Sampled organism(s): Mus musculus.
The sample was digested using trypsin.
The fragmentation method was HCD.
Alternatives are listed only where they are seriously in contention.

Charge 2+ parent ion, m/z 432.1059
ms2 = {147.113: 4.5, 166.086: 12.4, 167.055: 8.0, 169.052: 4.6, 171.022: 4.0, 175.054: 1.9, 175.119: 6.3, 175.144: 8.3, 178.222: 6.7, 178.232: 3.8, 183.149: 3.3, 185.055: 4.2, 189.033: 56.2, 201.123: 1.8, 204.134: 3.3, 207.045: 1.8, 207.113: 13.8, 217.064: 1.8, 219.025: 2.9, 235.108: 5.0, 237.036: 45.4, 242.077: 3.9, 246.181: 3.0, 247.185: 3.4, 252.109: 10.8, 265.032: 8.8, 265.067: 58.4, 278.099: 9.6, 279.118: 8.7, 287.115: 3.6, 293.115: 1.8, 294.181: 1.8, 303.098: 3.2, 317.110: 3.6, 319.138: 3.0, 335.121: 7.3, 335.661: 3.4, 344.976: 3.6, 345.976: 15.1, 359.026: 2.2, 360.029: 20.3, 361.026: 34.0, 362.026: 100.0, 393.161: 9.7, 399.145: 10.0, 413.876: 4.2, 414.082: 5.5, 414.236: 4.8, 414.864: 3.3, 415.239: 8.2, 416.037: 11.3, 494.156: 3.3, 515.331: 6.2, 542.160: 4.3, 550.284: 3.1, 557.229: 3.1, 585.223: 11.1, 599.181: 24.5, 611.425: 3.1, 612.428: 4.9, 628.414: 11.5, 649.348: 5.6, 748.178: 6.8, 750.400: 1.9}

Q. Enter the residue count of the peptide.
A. Residues: 7.

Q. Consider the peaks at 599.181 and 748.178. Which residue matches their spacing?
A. The gap is 148.997, which matches cysteine (C) with methylthio (MMTS) blocking, residue mass 148.997.

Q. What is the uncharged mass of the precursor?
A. By the relation M = (m/z − 1.00728) × 2, M is 862.197 Da.

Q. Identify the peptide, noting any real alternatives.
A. DC[+45.9877]GC[+45.9877]KPC[+45.9877], secure

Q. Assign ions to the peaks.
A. 265.07 [y2] | 393.16 [y3] | 542.16 [y4] | 599.18 [y5] | 748.18 [y6] | 265.03 [b2] | 237.04 [a2] | 335.12 [internal GC[+45.9877]K]

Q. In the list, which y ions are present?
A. y2, y3, y4, y5 and y6.